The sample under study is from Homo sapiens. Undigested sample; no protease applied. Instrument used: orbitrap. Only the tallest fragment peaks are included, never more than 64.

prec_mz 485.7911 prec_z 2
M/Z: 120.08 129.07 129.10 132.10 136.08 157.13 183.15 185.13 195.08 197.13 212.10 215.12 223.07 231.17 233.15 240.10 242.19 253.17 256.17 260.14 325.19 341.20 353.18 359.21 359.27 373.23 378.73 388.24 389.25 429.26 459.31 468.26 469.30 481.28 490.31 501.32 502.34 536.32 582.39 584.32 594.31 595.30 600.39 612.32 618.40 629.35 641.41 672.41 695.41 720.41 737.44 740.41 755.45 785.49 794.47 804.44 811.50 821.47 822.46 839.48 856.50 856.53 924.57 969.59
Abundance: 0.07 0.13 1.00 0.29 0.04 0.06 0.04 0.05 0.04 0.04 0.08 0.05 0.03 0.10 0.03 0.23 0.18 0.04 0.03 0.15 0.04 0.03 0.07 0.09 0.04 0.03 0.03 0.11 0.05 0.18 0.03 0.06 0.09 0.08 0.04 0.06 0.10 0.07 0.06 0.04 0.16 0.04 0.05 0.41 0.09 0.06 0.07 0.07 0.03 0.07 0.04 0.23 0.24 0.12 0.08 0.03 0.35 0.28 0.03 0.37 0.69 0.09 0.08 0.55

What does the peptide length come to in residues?
Peptide length = 8 residues.

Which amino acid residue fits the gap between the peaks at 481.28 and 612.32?
Subtraction gives 131.04, which matches the residue mass of methionine (M) (131.04).

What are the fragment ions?
| m/z | ion |
|---|---|
| 132.10 | y1 +I |
| 231.17 | y2 +V |
| 359.27 | y3 +K |
| 490.31 | y4 +M |
| 618.40 | y5 +K |
| 240.10 | b2 +(pyro)-QQ |
| 353.18 | b3 +L |
| 481.28 | b4 +K |
| 612.32 | b5 +M |
| 740.41 | b6 +K |
| 839.48 | b7 +V |
| 223.07 | b2-NH3 |
| 594.31 | b5-H2O |
| 821.47 | b7-H2O |
| 212.10 | a2 |
| 325.19 | a3 |
| 584.32 | a5 |
| 359.21 | MKV internal |
| 373.23 | LKM internal |
| 388.24 | KMK internal |
| 501.32 | LKMK internal |

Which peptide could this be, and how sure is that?
(pyro)-QQLKMKVI - high, 99%

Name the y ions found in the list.
y1, y2, y3, y4 and y5.